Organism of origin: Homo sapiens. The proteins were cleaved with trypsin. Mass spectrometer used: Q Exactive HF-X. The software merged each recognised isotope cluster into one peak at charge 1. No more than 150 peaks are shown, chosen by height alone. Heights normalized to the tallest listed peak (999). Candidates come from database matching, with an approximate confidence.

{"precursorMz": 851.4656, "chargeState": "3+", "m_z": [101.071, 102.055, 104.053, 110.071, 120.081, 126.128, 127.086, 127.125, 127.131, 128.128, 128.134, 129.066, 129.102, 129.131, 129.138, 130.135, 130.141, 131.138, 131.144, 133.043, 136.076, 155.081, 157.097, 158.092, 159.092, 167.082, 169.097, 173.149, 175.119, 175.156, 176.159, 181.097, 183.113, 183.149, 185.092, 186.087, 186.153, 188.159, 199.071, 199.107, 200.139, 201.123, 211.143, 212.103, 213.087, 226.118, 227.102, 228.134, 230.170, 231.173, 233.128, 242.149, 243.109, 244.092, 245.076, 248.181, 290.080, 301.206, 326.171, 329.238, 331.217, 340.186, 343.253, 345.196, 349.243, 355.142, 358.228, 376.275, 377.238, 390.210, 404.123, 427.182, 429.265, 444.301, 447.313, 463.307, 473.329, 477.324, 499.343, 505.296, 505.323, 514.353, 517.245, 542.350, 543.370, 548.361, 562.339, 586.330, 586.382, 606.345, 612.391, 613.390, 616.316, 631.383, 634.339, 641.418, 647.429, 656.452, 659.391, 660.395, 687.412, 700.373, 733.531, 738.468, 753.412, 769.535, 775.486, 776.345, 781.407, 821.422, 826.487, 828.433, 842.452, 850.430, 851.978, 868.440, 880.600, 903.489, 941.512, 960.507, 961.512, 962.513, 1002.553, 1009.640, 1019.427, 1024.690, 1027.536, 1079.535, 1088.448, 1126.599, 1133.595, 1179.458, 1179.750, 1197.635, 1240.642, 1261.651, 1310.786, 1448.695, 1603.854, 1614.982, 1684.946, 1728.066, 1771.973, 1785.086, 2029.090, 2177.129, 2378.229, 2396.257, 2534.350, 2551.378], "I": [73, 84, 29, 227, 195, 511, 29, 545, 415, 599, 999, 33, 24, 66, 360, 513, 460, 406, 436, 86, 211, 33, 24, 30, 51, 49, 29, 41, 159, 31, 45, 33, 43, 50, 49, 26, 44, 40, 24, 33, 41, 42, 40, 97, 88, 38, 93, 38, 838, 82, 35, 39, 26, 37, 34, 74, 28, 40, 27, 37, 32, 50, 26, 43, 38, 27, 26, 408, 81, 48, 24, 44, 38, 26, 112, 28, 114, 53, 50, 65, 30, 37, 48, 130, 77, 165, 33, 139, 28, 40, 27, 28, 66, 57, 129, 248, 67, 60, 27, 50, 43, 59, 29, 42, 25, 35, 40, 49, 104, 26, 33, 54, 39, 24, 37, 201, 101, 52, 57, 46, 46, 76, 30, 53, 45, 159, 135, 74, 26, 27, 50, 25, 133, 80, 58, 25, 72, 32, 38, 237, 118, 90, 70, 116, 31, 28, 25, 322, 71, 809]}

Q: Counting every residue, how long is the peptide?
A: 15 residues long.

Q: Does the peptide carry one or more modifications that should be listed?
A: Yep: a TMT 6/10/11-plex tag on the N-terminus, a TMT 6/10/11-plex tag on K14 and a TMT 6/10/11-plex tag on K15.

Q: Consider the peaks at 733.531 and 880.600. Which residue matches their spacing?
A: The observed gap, 147.069, agrees with the residue mass of phenylalanine (F), 147.068.

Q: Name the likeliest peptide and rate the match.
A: [TMT6plex]-FQEFSPNYMGLEFK[TMT6plex]K[TMT6plex] (0.99)

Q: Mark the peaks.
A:
101.071  imm(Q)
102.055  imm(E)
104.053  imm(M)
120.081  imm(F)
126.128  reporter
127.125  reporter
127.131  reporter
128.128  reporter
128.134  reporter
129.131  reporter
129.138  reporter
130.135  reporter
130.141  reporter
131.138  reporter
131.144  reporter
136.076  imm(Y)
230.170  whole tag
231.173  whole tag M+1
349.243  a1
376.275  y1
377.238  b1
505.296  b2
505.323  y4 2+
606.345  a3
634.339  b3
733.531  y2
753.412  a4
781.407  b4
868.440  b5
880.600  y3
1009.640  y4
1079.535  b7
1179.750  y6
1310.786  y7
1684.946  y10
1771.973  y11